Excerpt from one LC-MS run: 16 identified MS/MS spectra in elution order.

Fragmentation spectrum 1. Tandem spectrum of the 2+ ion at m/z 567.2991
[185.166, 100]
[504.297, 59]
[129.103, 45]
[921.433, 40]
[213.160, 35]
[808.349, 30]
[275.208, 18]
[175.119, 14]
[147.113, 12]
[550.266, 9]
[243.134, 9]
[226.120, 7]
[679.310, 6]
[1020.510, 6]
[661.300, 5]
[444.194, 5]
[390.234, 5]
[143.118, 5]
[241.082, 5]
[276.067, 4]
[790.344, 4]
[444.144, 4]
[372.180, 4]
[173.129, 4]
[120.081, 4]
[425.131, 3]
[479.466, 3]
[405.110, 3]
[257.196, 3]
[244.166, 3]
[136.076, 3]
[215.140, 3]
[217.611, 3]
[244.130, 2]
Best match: IVIEEC(+57.02)DKK [0.99]
Cleavages seen: 8 of 8
Peak annotations:
147.11 y1
275.21 y2
390.23 y3
550.27 y4
679.31 y5
808.35 y6
921.43 y7
1020.51 y8
213.16 b2
129.10 y1-H2O
257.20 y2-H2O
661.30 y5-H2O
790.34 y6-H2O
185.17 a2
215.14 internal-IE-CO
243.13 internal-IE
244.13 internal-DK
276.07 internal-C(+57.02)D
372.18 internal-IEE
405.11 internal-EC(+57.02)D

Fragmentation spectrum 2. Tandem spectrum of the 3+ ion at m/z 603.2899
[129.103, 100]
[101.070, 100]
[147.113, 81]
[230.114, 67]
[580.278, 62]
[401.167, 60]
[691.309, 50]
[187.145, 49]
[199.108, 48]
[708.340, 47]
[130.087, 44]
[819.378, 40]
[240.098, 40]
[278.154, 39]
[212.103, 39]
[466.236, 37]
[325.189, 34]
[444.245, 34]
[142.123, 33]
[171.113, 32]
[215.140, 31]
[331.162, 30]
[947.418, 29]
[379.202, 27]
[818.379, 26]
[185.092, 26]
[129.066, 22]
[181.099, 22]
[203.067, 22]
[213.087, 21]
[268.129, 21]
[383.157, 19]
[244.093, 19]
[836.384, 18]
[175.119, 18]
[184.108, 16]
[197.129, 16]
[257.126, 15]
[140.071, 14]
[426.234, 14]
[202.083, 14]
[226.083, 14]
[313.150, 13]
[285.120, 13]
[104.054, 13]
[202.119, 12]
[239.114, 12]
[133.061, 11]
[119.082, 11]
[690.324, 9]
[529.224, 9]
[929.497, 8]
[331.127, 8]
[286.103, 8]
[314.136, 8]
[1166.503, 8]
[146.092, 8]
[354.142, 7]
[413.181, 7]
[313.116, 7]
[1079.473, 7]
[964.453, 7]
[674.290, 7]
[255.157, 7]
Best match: ITQTPTSDQQQNSTMK [0.99]
Cleavages seen: 12 of 15
Peak annotations:
147.11 y1
278.15 y2
379.20 y3
466.24 y4
580.28 y5
708.34 y6
836.38 y7
964.45 y8
1079.47 y9
1166.50 y10
215.14 b2
444.25 b4
129.10 y1-H2O
130.09 y1-NH3
181.10 y3-H2O^2
690.32 y6-H2O
691.31 y6-NH3
818.38 y7-H2O
819.38 y7-NH3
947.42 y8-NH3
674.29 y12-NH3^2
197.13 b2-H2O
325.19 b3-H2O
426.23 b4-H2O
187.15 a2
171.11 internal-TP-CO
199.11 internal-TP
202.08 internal-NS
202.12 internal-TQ-CO
203.07 internal-SD
212.10 internal-TQ-H2O
230.11 internal-TQ
244.09 internal-DQ
257.13 internal-QQ
313.12 internal-SDQ-H2O
313.15 internal-TQT-H2O
331.13 internal-SDQ
331.16 internal-TQT
401.17 internal-PTSD
529.22 internal-PTSDQ
101.07 imm. Q
104.05 imm. M

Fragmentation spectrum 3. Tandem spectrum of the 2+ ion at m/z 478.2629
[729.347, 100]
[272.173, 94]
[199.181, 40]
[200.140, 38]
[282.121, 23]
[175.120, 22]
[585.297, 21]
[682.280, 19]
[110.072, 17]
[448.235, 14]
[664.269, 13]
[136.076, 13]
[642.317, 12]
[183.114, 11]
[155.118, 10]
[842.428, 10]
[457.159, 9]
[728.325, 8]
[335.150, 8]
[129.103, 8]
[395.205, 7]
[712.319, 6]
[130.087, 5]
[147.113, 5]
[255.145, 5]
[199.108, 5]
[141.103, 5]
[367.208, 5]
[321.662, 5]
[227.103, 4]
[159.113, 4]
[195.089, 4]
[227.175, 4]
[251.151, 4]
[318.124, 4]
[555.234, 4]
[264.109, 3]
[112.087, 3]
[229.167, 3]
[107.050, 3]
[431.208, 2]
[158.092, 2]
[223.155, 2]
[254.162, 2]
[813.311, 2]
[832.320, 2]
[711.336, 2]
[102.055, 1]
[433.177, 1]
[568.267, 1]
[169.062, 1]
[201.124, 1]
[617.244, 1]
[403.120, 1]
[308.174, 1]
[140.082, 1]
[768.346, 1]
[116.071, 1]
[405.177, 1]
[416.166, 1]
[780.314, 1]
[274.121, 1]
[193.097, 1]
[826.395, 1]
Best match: LISGHLC(+57.02)R [0.99]
Cleavages seen: 7 of 7
Peak annotations:
175.12 y1
335.15 y2
448.24 y3
585.30 y4
642.32 y5
321.66 y5^2
729.35 y6
842.43 y7
227.18 b2
158.09 y1-NH3
318.12 y2-NH3
431.21 y3-NH3
568.27 y4-NH3
711.34 y6-H2O
712.32 y6-NH3
199.18 a2
183.11 internal-IS-H2O
195.09 internal-GH
201.12 internal-IS
223.16 internal-HL-CO
251.15 internal-HL
264.11 internal-SGH-H2O
274.12 internal-LC(+57.02)
282.12 internal-SGH
308.17 internal-GHL
395.21 internal-ISGH
110.07 imm. H
112.09 imm. R-NH3

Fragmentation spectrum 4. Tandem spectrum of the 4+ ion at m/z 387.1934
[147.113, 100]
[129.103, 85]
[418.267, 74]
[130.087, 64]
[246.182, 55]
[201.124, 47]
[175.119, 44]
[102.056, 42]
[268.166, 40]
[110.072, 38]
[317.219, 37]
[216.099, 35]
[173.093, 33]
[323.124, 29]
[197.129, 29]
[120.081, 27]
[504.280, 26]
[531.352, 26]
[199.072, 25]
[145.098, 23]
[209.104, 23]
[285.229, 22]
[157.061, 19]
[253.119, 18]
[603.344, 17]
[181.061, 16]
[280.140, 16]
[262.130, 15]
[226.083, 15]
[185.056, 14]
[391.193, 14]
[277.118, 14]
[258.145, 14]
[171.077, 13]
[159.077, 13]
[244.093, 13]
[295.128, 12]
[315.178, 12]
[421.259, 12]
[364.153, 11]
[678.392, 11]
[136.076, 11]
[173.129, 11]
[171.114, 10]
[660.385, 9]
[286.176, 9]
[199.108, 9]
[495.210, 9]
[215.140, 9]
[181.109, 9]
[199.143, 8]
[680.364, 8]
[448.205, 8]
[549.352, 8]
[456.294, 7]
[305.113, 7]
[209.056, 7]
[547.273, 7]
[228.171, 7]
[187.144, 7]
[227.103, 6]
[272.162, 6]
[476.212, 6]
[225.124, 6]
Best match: HAAM(+15.99)SADAPEFVRK [0.90]
Cleavages seen: 5 of 13
Peak annotations:
147.11 y1
549.35 y4
678.39 y5
209.10 b2
280.14 b3
129.10 y1-H2O
130.09 y1-NH3
660.39 y5-H2O
262.13 b3-H2O
181.11 a2
102.06 imm. E
110.07 imm. H
120.08 imm. F

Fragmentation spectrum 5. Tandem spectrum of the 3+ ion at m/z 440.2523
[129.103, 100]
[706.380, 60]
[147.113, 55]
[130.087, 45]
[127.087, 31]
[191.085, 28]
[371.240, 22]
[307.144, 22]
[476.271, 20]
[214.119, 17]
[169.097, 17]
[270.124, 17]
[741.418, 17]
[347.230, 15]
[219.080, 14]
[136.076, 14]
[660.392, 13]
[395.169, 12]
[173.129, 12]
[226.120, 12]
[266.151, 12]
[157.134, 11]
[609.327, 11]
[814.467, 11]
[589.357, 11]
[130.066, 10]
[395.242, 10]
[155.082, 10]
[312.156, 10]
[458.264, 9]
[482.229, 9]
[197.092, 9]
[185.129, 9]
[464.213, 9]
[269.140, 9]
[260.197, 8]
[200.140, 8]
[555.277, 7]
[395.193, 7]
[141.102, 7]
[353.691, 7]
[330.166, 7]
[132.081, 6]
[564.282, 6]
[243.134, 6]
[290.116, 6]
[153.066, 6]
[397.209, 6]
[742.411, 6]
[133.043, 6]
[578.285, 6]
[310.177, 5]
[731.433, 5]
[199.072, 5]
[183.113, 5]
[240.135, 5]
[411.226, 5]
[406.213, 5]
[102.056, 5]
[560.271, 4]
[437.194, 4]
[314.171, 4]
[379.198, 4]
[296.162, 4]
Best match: VNVTAKPPTTYK [0.99]
Cleavages seen: 6 of 11
Peak annotations:
147.11 y1
310.18 y2
411.23 y3
609.33 y5
706.38 y6
353.69 y6^2
214.12 b2
129.10 y1-H2O
130.09 y1-NH3
197.09 b2-NH3
296.16 b3-NH3
397.21 b4-NH3
560.27 internal-PPTTY
136.08 imm. Y
Looks chimeric with: M(+15.99)AAIESIK (2+, m/z 439.74): b2 219.08, y2 260.20, b3 290.12, y3 347.23, y4 476.27, y5 589.36, y6 660.39, y7 731.43

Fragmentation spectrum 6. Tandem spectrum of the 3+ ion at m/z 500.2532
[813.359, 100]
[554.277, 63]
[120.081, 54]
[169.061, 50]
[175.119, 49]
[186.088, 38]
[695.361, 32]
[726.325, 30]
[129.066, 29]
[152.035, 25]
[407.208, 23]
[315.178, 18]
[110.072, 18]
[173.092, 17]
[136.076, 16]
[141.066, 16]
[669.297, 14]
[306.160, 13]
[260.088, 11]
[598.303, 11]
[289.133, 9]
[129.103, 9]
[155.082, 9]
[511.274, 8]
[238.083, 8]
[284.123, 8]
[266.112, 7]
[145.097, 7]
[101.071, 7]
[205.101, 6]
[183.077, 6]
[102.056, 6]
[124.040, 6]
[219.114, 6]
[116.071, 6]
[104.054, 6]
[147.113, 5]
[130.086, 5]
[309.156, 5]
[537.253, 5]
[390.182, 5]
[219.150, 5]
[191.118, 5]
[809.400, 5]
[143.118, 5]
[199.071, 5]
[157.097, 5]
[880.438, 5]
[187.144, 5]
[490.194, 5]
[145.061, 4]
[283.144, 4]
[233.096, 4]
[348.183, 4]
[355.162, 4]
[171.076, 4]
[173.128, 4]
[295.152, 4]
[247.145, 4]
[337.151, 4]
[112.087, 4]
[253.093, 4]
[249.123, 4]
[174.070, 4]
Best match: EATAVFANPSAQHR [0.90]
Cleavages seen: 6 of 13
Peak annotations:
175.12 y1
511.27 y4
598.30 y5
695.36 y6
348.18 y6^2
809.40 y7
880.44 y8
295.15 y2-NH3
183.08 b2-H2O
284.12 b3-H2O
355.16 b4-H2O
102.06 a1
173.09 a2
101.07 imm. Q
110.07 imm. H
112.09 imm. R-NH3
120.08 imm. F

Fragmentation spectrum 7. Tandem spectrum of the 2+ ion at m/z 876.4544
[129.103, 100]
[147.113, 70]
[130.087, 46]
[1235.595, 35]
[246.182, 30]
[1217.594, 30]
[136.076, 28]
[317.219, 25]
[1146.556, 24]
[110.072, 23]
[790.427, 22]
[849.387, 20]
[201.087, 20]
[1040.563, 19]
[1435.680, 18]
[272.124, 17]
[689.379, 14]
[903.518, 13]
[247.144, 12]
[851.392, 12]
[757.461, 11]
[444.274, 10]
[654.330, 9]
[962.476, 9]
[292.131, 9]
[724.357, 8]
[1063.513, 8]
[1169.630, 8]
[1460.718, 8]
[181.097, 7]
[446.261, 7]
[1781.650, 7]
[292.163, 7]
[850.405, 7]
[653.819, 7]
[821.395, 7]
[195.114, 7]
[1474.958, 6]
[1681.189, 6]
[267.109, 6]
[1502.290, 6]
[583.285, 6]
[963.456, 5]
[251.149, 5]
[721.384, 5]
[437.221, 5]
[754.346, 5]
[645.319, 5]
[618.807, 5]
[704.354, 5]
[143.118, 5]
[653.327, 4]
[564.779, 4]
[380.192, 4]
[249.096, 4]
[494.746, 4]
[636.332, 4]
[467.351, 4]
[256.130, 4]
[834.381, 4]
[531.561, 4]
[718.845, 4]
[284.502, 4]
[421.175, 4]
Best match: KYYQEHLTTAAEAVK [0.99]
Cleavages seen: 11 of 14
Peak annotations:
147.11 y1
246.18 y2
317.22 y3
446.26 y4
689.38 y7
790.43 y8
903.52 y9
1040.56 y10
1169.63 y11
1460.72 y13
292.16 b2
583.29 b4
849.39 b6
962.48 b7
1063.51 b8
1235.60 b10
653.82 b11^2
1435.68 b12
129.10 y1-H2O
130.09 y1-NH3
437.22 b3-H2O
1146.56 b9-H2O
1217.59 b10-H2O
645.32 b11-NH3^2
821.40 a6
201.09 internal-AE
249.10 internal-EH-H2O
251.15 internal-HL
267.11 internal-EH
272.12 internal-AAE
292.13 internal-YQ
380.19 internal-EHL
110.07 imm. H
136.08 imm. Y

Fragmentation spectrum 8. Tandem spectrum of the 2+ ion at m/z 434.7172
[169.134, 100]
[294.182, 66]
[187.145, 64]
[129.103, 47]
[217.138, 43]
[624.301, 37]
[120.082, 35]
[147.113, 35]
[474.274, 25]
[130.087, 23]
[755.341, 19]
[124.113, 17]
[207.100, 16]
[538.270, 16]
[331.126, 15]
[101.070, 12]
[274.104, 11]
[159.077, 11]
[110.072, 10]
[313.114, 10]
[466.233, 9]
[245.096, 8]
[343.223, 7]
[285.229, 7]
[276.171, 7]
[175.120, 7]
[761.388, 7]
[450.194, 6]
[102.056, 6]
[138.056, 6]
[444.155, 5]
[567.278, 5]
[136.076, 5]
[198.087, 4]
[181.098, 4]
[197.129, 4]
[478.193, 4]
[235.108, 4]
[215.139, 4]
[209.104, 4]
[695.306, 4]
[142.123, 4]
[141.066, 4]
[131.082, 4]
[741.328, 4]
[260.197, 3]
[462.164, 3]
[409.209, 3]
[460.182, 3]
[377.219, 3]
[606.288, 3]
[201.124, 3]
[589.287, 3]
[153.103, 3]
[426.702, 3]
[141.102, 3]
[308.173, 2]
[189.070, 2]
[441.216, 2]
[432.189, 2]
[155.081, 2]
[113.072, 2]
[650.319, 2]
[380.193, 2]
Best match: IMGTGDFK [0.99]
Cleavages seen: 7 of 7
Peak annotations:
147.11 y1
294.18 y2
409.21 y3
466.23 y4
567.28 y5
624.30 y6
755.34 y7
129.10 y1-H2O
130.09 y1-NH3
276.17 y2-H2O
606.29 y6-H2O
217.14 a2
274.10 internal-TGD
331.13 internal-GTGD
120.08 imm. F

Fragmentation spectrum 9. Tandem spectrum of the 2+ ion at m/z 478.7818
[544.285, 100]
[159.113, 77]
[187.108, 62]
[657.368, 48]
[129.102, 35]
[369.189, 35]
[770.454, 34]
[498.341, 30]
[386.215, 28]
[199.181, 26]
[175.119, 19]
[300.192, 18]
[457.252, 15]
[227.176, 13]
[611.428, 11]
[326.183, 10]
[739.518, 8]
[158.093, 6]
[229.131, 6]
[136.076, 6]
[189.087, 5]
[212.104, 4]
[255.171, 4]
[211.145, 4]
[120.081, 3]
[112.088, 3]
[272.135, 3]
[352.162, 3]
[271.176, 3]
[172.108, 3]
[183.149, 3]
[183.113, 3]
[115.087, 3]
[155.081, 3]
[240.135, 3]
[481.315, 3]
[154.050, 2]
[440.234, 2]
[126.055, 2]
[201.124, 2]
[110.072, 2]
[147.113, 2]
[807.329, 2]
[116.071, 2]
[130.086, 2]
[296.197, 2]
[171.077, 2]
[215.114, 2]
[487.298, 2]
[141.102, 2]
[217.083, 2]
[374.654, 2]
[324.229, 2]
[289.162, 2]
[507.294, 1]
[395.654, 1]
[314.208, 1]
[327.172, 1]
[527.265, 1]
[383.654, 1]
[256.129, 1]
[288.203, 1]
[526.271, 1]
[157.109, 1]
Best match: SVLISAPGGR [0.99]
Cleavages seen: 7 of 9
Peak annotations:
175.12 y1
289.16 y3
386.22 y4
457.25 y5
229.13 y5^2
544.29 y6
657.37 y7
770.45 y8
187.11 b2
300.19 b3
157.11 y1-H2O
158.09 y1-NH3
215.11 y2-NH3
272.14 y3-NH3
369.19 y4-NH3
526.27 y6-H2O
159.11 a2
155.08 internal-PG
183.11 internal-IS-H2O
199.18 internal-LI-CO
201.12 internal-IS
212.10 internal-PGG
227.18 internal-LI
256.13 internal-SAP
296.20 internal-LIS-H2O
314.21 internal-LIS
112.09 imm. R-NH3

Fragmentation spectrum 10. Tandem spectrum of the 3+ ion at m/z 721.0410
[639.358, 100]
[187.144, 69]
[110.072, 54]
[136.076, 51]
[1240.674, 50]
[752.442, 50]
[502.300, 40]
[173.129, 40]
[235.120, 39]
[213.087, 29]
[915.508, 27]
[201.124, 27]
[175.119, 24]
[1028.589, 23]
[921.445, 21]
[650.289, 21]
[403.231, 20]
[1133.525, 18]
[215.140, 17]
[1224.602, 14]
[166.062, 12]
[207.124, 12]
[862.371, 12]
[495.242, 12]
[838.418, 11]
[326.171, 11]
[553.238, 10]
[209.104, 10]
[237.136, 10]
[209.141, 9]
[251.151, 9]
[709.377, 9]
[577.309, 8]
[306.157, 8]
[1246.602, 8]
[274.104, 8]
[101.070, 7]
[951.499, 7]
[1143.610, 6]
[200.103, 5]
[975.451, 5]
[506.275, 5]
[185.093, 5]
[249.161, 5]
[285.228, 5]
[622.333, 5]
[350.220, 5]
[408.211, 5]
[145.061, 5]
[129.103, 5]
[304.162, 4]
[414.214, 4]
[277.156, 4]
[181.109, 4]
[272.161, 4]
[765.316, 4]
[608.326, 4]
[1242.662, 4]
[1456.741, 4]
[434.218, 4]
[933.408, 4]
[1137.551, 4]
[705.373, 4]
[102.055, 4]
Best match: SLAPHAQTDPDLYLHVVER [0.99]
Cleavages seen: 15 of 18
Peak annotations:
175.12 y1
304.16 y2
403.23 y3
502.30 y4
639.36 y5
752.44 y6
915.51 y7
1028.59 y8
1143.61 y9
1240.67 y10
1456.74 y12
201.12 b2
272.16 b3
506.28 b5
577.31 b6
705.37 b7
921.45 b9
1133.53 b11
1246.60 b12
622.33 y5-NH3
173.13 a2
181.11 internal-HA-CO
185.09 internal-DP-CO
200.10 internal-AQ
207.12 internal-PH-CO
209.10 internal-HA
209.14 internal-HV-CO
213.09 internal-DP
235.12 internal-PH
237.14 internal-HV
249.16 internal-LY-CO
251.15 internal-LH
277.16 internal-LY
306.16 internal-APH
326.17 internal-PDL
350.22 internal-LHV
414.21 internal-YLH
434.22 internal-PHAQ
650.29 internal-PHAQTD
101.07 imm. Q
102.06 imm. E
110.07 imm. H
136.08 imm. Y
Looks chimeric with: TLSGEIETLSSSSK (2+, m/z 719.87): b2 215.14, y4 408.21, y5 495.24, y6 608.33, y7 709.38, y8 838.42, y9 951.50, y12 1224.60

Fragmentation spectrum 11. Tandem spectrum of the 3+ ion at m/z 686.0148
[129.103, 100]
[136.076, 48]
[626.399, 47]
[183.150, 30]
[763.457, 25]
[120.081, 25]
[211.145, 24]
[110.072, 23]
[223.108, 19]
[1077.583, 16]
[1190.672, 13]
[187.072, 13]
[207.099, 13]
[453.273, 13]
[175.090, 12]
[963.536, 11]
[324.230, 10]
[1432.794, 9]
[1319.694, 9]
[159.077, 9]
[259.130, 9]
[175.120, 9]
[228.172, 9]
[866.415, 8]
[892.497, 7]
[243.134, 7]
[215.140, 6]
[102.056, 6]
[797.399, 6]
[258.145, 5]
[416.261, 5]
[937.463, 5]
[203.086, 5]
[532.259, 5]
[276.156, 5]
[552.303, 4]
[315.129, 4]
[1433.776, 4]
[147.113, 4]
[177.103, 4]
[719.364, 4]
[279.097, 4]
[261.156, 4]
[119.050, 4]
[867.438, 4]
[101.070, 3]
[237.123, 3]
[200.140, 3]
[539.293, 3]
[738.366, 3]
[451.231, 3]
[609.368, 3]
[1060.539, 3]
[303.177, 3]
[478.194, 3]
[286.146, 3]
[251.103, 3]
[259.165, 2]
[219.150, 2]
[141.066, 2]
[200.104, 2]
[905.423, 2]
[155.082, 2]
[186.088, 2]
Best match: VKEALDAGATYAGAADYIEK [0.90]
Cleavages seen: 6 of 19
Peak annotations:
147.11 y1
276.16 y2
552.30 y4
738.37 y6
937.46 y9
228.17 b2
129.10 y1-H2O
258.15 y2-H2O
259.13 y2-NH3
211.15 b2-NH3
102.06 imm. E
136.08 imm. Y
Looks chimeric with: GEVKPILEINAEHPILQR (3+, m/z 686.06): y1 175.12, b2 187.07, y2 303.18, y3 416.26, y5 626.40, y6 763.46, y7 892.50, y8 963.54, y9 1077.58, y10 1190.67, y12 1432.79

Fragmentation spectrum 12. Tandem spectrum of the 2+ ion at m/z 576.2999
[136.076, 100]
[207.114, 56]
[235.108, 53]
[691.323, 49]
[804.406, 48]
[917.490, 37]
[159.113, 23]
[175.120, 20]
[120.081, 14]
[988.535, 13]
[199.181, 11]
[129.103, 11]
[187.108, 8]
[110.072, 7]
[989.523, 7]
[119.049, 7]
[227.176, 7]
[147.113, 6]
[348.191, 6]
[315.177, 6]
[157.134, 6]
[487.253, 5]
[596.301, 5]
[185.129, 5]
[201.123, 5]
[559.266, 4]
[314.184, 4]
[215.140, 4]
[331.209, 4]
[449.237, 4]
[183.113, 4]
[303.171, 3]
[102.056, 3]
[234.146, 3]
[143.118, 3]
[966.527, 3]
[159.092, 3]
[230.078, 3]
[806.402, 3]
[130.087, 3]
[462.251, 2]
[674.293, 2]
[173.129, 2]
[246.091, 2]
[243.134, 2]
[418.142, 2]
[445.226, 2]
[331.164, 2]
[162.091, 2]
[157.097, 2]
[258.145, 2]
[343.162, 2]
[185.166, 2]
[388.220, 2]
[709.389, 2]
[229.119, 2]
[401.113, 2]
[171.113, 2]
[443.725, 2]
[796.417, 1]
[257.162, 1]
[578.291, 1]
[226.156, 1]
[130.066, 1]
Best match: YALLDNMGVR [0.99]
Cleavages seen: 7 of 9
Peak annotations:
175.12 y1
331.21 y3
462.25 y4
691.32 y6
804.41 y7
917.49 y8
988.54 y9
235.11 b2
348.19 b3
257.16 y2-NH3
314.18 y3-NH3
445.23 y4-NH3
559.27 y5-NH3
674.29 y6-NH3
207.11 a2
129.10 internal-GV-CO
157.10 internal-GV
157.13 internal-AL-CO
185.13 internal-AL
199.18 internal-LL-CO
201.12 internal-LD-CO
227.18 internal-LL
229.12 internal-LD
230.08 internal-DN
246.09 internal-NM
343.16 internal-LDN
418.14 internal-DNMG
136.08 imm. Y

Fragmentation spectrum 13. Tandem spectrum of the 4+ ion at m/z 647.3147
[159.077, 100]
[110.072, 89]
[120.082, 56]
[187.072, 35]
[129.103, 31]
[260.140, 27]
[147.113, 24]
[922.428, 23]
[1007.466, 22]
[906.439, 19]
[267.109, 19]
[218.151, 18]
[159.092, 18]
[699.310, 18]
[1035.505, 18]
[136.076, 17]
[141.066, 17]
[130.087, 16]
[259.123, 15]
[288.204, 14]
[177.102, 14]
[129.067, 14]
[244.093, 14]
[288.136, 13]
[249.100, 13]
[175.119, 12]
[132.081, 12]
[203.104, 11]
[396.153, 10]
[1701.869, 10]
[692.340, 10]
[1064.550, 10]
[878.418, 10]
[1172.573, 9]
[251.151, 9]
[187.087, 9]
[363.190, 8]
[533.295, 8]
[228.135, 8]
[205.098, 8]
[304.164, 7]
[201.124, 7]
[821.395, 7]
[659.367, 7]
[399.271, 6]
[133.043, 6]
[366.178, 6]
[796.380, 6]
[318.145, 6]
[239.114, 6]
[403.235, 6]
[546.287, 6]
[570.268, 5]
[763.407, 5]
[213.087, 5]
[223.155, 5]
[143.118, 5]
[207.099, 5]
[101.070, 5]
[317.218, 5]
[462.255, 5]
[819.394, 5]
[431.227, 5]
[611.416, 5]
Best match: DAGFVEHEPYGLVHLTESGC(+57.02)AVAK [0.99]
Cleavages seen: 11 of 23
Peak annotations:
147.11 y1
218.15 y2
317.22 y3
692.34 y7
821.40 y8
922.43 y9
1035.51 y10
1172.57 y11
1701.87 y16
187.07 b2
244.09 b3
129.10 y1-H2O
130.09 y1-NH3
201.12 y2-NH3
159.08 a2
101.07 internal-AG-CO
129.07 internal-AG
177.10 internal-GF-CO
205.10 internal-GF
223.16 internal-HL-CO
239.11 internal-EH-CO
249.10 internal-EH-H2O
251.15 internal-HL
267.11 internal-EH
304.16 internal-GFV
318.15 internal-PYG
366.18 internal-VEH
396.15 internal-EHE
431.23 internal-PYGL
110.07 imm. H
120.08 imm. F
133.04 imm. C(cam)
136.08 imm. Y
Looks chimeric with: TWEDMVAVSEK (2+, m/z 647.81): b2 288.14, y3 363.19, y4 462.26, y5 533.30, y7 763.41, y9 1007.47

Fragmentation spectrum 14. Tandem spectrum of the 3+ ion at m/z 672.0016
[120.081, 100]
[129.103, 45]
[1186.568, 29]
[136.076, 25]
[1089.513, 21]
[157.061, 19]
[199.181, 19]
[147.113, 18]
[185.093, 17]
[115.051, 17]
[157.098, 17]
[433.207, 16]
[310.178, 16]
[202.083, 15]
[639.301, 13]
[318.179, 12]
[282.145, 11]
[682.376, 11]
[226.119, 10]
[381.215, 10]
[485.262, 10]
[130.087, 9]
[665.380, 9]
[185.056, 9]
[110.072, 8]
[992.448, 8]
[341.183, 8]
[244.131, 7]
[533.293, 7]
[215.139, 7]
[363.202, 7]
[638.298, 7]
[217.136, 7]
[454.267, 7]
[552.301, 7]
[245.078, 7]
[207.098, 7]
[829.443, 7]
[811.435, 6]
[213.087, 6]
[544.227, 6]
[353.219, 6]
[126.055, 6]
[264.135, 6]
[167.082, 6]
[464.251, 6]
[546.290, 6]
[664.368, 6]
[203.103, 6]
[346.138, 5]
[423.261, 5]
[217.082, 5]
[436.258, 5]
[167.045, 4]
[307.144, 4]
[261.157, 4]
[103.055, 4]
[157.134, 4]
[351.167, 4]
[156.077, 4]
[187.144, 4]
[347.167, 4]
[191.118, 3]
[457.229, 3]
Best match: SNPDKLFTADEMIEIYK [0.90]
Cleavages seen: 7 of 16
Peak annotations:
147.11 y1
310.18 y2
423.26 y3
552.30 y4
665.38 y5
202.08 b2
1089.51 b10
129.10 y1-H2O
130.09 y1-NH3
185.06 b2-NH3
341.18 internal-PDK
454.27 internal-PDKL
120.08 imm. F
136.08 imm. Y

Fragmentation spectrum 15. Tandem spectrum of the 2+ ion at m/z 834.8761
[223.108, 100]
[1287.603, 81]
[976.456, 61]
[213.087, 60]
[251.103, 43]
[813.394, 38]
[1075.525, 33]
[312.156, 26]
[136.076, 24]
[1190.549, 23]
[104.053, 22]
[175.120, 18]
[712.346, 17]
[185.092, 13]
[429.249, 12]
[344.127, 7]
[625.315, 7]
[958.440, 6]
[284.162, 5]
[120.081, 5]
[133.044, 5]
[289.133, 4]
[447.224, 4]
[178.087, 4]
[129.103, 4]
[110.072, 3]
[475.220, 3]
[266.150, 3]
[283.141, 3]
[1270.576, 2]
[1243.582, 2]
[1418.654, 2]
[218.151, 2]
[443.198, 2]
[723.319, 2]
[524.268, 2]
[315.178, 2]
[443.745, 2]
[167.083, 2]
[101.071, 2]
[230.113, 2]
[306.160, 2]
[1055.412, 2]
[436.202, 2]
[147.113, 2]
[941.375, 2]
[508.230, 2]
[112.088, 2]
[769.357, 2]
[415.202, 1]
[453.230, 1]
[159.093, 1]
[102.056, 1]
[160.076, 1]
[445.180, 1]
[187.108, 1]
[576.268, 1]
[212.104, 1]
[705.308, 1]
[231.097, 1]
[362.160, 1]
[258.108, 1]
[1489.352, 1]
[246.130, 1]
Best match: SYMPDVYTSTAFMR [0.99]
Cleavages seen: 12 of 13
Peak annotations:
175.12 y1
306.16 y2
453.23 y3
524.27 y4
625.32 y5
712.35 y6
813.39 y7
976.46 y8
1075.53 y9
1190.55 y10
1287.60 y11
1418.65 y12
251.10 b2
289.13 y2-NH3
436.20 y3-NH3
958.44 y8-H2O
1270.58 y11-NH3
223.11 a2
185.09 internal-PD-CO
213.09 internal-PD
312.16 internal-PDV
344.13 internal-MPD
443.20 internal-MPDV
475.22 internal-PDVY
576.27 internal-PDVYT
104.05 imm. M
112.09 imm. R-NH3
120.08 imm. F
136.08 imm. Y

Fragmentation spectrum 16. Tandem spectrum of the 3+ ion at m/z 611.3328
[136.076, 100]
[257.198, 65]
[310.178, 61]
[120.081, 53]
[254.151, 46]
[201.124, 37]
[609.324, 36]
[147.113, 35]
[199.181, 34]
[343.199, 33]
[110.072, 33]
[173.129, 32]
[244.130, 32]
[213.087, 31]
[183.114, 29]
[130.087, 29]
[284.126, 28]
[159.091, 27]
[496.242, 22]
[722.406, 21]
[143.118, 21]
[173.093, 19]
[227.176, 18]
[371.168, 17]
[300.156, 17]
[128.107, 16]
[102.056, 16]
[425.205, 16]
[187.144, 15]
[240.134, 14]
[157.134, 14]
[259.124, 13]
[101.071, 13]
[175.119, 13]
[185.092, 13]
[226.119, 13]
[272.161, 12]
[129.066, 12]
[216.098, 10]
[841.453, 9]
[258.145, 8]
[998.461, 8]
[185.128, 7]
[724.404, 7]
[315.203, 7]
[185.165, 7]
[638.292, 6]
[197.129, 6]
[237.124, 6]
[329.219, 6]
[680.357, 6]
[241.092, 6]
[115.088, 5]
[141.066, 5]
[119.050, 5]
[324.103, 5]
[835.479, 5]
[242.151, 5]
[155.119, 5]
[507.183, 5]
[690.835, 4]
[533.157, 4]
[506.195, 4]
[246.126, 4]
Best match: VTAAIPDANGSLLLADYK [0.99]
Cleavages seen: 9 of 17
Peak annotations:
147.11 y1
310.18 y2
425.21 y3
496.24 y4
609.32 y5
722.41 y6
201.12 b2
272.16 b3
343.20 b4
130.09 y1-NH3
183.11 b2-H2O
254.15 b3-H2O
173.13 a2
315.20 a4
157.13 internal-AI-CO
173.09 internal-TA
185.09 internal-PD-CO
185.13 internal-AI
199.18 internal-LL-CO
213.09 internal-PD
226.12 internal-TAA-H2O
227.18 internal-LL
240.13 internal-GSL-H2O
244.13 internal-TAA
258.15 internal-GSL
284.13 internal-PDA
300.16 internal-LAD
136.08 imm. Y

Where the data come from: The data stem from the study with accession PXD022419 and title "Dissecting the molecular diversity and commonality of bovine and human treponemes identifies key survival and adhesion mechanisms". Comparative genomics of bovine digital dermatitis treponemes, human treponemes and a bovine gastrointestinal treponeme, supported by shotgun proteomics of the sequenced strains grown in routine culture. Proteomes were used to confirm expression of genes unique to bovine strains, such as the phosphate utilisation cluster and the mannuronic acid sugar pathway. Peptides were produced with trypsin as the protease. Spectra from Q Exactive.